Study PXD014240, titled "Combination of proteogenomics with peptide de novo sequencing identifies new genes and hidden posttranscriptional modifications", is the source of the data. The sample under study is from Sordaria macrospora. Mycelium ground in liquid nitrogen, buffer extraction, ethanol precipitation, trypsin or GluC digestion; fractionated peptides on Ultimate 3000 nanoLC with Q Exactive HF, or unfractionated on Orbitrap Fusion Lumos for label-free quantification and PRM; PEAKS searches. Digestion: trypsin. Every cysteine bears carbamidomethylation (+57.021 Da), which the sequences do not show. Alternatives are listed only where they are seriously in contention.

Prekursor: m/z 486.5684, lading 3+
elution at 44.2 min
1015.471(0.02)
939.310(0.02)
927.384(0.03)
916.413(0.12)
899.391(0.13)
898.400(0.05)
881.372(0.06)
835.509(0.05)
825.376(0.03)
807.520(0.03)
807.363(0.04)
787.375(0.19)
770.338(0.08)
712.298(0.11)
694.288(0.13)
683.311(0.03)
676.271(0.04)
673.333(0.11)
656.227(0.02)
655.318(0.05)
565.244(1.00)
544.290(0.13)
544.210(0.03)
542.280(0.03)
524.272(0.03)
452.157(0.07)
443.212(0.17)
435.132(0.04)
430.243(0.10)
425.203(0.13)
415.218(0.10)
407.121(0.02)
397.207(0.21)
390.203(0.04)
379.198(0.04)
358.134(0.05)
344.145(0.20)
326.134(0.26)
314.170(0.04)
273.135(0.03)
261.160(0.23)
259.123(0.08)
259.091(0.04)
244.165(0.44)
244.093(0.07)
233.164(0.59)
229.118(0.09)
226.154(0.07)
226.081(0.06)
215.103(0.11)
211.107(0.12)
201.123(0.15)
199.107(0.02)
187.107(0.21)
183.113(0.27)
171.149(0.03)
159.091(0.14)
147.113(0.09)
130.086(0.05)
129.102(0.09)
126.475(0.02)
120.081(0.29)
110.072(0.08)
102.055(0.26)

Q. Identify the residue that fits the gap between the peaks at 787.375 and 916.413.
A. The two peaks differ by 129.038; this matches glutamate (E), residue mass 129.043.

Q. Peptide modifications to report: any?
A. The answer is no.

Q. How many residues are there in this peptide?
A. It has 12 residues.

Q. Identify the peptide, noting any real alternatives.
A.
  EVDVVENENWPK 99%

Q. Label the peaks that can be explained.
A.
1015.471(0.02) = y8
939.310(0.02) = n/a
927.384(0.03) = n/a
916.413(0.12) = y7
899.391(0.13) = y7-17
898.400(0.05) = y7-18
881.372(0.06) = n/a
835.509(0.05) = n/a
825.376(0.03) = n/a
807.520(0.03) = n/a
807.363(0.04) = n/a
787.375(0.19) = y6
770.338(0.08) = y6-17
712.298(0.11) = n/a
694.288(0.13) = n/a
683.311(0.03) = n/a
676.271(0.04) = n/a
673.333(0.11) = y5
656.227(0.02) = n/a
655.318(0.05) = y5-18
565.244(1.00) = n/a
544.290(0.13) = y4
544.210(0.03) = int. NENW
542.280(0.03) = b5
524.272(0.03) = b5-18
452.157(0.07) = n/a
443.212(0.17) = b4
435.132(0.04) = n/a
430.243(0.10) = y3
425.203(0.13) = b4-18
415.218(0.10) = a4
407.121(0.02) = n/a
397.207(0.21) = n/a
390.203(0.04) = n/a
379.198(0.04) = n/a
358.134(0.05) = int. NEN
344.145(0.20) = b3
326.134(0.26) = b3-18
314.170(0.04) = int. VDV
273.135(0.03) = n/a
261.160(0.23) = n/a
259.123(0.08) = n/a
259.091(0.04) = n/a
244.165(0.44) = y2
244.093(0.07) = int. EN
233.164(0.59) = n/a
229.118(0.09) = b2
226.154(0.07) = y2-18
226.081(0.06) = int. EN-18
215.103(0.11) = int. VD
211.107(0.12) = b2-18
201.123(0.15) = a2
199.107(0.02) = n/a
187.107(0.21) = int. VD-28
183.113(0.27) = n/a
171.149(0.03) = n/a
159.091(0.14) = imm. W
147.113(0.09) = y1
130.086(0.05) = y1-17
129.102(0.09) = y1-18
126.475(0.02) = n/a
120.081(0.29) = n/a
110.072(0.08) = n/a
102.055(0.26) = a1

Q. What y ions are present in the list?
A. y1, y2, y3, y4, y5, y6, y7 and y8.

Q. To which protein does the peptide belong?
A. APP protein (app, Q50JB7), residues 174 to 185.

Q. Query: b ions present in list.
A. b2, b3, b4 and b5.

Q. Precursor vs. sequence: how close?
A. Computed m/z 486.5684, giving 0.0 ppm error.